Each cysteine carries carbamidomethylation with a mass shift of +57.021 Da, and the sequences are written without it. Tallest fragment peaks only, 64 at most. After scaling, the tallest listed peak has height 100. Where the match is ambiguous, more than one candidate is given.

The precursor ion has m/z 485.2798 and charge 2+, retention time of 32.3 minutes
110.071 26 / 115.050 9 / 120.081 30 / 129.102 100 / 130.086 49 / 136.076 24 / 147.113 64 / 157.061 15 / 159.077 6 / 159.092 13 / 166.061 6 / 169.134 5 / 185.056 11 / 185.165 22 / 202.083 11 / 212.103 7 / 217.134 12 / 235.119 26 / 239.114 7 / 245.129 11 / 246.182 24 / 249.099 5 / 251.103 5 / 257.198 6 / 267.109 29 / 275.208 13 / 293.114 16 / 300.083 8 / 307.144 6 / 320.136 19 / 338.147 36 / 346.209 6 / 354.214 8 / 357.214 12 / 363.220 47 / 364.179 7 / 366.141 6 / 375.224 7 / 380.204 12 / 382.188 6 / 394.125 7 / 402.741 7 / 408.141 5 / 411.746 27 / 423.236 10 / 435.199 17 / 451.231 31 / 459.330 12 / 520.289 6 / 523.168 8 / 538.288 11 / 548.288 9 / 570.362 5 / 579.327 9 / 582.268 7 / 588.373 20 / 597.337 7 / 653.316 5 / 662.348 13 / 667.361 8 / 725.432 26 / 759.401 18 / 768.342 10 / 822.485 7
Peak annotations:
ion	m/z
immonium H	110.07
immonium F	120.08
y1-H2O	129.10
y1-NH3	130.09
y1	147.11
a2	217.13
b2	245.13
y2-H2O	257.20
y2	275.21
internal HEA-H2O	320.14
internal HEA	338.15
y6-H2O²⁺	354.21
y6²⁺	363.22
b3-H2O	364.18
b3	382.19
y7-H2O²⁺	402.74
y7²⁺	411.75
internal PHEA	435.20
internal HEAI	451.23
y4	459.33
y5-H2O	570.36
b5	582.27
y5	588.37
y6	725.43
y7	822.49
Likeliest peptide: FPHEAIKK [99%]
Formula: C46H72N12O11; Monoisotopic mass: 968.5444 Da; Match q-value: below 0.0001; Protein: Rubredoxin (bcd, D5RDA0); Protein positions: 37-44; Precursor neutral mass: 968.545 Da; Residues the ladder does not order: none
Likely also present: SNDDYEVK (2+, m/z 485.21): b2 202.08, y2 246.18, y3 375.22, y4 538.29, y5 653.32, y6 768.34

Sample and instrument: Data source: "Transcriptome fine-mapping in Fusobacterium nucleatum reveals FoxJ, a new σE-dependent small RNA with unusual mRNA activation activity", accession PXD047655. Organism(s): Fusobacterium nucleatum subsp. nucleatum ATCC 23726. Experimental condition: strain: ATCC 23726; material: cells; genome: NZ_CP028109.1. Digestion: trypsin. The peptide ions were fragmented by HCD; the mass spectrometer was Orbitrap Fusion.